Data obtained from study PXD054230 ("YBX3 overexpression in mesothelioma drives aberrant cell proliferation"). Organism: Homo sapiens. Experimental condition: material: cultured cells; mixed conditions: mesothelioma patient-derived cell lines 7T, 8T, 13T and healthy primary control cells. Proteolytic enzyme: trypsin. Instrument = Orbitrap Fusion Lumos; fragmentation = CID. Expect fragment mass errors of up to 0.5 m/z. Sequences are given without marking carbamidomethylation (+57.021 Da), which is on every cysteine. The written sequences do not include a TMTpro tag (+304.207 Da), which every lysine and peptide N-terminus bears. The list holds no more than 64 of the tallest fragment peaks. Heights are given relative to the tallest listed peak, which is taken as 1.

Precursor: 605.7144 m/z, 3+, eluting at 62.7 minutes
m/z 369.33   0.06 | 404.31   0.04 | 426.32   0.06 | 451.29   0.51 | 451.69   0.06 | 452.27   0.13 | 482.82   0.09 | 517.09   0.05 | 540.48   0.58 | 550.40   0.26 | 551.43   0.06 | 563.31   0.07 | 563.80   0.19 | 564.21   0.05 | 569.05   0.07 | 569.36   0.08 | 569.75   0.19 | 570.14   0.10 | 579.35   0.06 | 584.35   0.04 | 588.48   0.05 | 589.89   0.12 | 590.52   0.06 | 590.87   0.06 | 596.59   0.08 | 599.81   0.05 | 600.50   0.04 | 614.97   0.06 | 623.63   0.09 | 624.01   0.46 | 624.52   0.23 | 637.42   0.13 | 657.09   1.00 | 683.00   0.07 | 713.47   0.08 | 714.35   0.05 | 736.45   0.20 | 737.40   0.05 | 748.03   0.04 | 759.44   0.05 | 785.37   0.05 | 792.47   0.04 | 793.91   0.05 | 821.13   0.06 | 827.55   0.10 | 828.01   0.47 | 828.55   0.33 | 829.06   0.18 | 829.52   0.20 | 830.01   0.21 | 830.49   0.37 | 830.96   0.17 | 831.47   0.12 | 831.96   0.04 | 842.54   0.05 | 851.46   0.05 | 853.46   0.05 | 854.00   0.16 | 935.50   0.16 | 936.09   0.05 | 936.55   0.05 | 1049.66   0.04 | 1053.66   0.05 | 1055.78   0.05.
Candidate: KNIDVWK (prob. 0.99)
Molecular formula: C66[13C]21H142N14[15N]6O20
Calculated monoisotopic mass: 1814.1236 Da
Error: -1.2 ppm
Intensity explained: 19%
Cleavages seen: 3 of 6
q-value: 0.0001
Protein: RNA cytosine C(5)-methyltransferase NSUN2 (NSUN2, Q08J23)
Protein positions: 279-285
Protein's organism: Homo sapiens
Order not shown by the fragments: K1-D4
Ions assigned: 540.48 -> b4++; 451.29 -> y1; 736.45 -> y3; 637.42 -> y2; 589.89 -> b5++; 482.82 -> y5++ or b3++; 683.00 -> b6++